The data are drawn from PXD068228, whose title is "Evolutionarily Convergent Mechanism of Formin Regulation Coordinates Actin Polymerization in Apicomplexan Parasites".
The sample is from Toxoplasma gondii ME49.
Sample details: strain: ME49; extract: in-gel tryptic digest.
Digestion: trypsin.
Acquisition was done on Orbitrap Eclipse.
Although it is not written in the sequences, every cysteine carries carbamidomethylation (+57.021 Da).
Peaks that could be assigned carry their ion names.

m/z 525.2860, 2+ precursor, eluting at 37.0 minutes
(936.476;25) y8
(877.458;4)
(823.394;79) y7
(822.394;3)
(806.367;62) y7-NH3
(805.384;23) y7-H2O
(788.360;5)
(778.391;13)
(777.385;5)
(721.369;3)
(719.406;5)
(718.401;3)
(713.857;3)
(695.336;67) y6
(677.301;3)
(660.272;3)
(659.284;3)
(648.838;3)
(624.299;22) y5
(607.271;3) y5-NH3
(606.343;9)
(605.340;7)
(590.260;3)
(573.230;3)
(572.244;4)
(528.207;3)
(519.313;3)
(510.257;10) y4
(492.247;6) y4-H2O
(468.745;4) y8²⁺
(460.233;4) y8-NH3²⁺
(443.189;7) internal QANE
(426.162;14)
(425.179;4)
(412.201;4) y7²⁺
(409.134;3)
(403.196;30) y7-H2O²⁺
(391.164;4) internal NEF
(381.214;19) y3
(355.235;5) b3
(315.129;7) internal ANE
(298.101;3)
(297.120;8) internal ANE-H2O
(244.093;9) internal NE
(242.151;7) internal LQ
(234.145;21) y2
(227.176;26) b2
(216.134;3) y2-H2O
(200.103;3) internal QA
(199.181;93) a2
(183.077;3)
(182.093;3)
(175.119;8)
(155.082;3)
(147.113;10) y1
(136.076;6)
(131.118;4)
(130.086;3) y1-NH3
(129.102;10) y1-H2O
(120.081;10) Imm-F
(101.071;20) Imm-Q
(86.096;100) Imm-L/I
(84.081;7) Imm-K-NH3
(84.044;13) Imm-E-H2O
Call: LLQANEFSK, 0.99
Modified residues: none | Calculated mass: 1048.5553 Da | Mass error: +2.0 ppm | Bond coverage: 8 of 8 | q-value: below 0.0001 | From protein: Anonymous antigen-1, putative (TGME49_312630, S8ERI9) | Protein's organism: Toxoplasma gondii | Neutral mass: 1048.557 Da | Residues the ladder does not order: none